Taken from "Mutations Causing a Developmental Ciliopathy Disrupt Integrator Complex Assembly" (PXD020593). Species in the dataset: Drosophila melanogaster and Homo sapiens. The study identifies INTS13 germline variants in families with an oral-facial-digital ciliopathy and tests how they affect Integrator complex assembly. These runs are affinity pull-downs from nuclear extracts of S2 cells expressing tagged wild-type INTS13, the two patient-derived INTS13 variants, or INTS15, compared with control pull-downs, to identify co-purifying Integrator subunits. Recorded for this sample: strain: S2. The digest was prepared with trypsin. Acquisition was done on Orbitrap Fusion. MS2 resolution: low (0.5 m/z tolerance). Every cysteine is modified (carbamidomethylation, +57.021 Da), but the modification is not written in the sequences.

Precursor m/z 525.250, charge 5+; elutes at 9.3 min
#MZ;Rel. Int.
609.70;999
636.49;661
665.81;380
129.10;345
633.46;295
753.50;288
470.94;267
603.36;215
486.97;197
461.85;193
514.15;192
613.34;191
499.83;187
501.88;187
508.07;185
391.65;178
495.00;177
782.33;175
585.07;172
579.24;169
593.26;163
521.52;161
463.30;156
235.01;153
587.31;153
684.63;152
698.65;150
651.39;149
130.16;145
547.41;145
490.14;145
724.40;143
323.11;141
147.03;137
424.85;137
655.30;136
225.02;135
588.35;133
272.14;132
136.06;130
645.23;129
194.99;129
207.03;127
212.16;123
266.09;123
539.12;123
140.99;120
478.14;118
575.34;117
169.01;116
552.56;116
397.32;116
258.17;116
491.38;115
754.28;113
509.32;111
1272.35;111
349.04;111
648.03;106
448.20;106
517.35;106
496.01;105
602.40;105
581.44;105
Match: DNDDAPPAPSHPHPASPHHHVHPR 90%
Mods: none
Chemical formula: C113H160N40O34
Calculated mass: 2621.2021 Da
Share of listed intensity explained: 28%
Bonds covered: 8 of 23
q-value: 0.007
Protein match: Fl(2)d-associated complex component (Flacc, Q9VWN4)
Position in protein: 655-678
Protein's organism: Drosophila melanogaster
Observed mass: 2621.214 Da
What each peak is: {"609.70": "y16^3", "636.49": "y11^2", "665.81": "y18^3", "753.50": "y13^2", "514.15": "b5-NH3", "782.33": "y6", "272.14": "y2", "645.23": "y5", "212.16": "b2-H2O", "552.56": "y9^2"}